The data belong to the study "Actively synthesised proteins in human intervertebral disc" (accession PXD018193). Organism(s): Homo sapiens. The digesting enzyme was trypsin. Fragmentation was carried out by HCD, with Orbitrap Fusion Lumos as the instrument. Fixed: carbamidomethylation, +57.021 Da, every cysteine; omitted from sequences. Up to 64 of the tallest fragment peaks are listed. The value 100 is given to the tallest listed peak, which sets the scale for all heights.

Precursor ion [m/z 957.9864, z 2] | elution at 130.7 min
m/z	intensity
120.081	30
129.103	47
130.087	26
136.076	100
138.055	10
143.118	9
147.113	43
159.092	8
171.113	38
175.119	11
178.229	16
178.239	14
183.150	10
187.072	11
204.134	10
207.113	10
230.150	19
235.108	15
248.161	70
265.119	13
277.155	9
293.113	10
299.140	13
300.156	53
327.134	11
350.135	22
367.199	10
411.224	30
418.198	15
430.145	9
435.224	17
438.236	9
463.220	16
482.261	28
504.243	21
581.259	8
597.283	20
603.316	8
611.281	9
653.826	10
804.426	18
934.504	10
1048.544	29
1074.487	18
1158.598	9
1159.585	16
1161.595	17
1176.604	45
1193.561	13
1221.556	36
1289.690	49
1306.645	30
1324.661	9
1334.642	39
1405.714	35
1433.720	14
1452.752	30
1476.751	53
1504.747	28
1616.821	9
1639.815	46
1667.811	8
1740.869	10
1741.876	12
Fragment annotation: nothing assigned
Peptide candidates: none found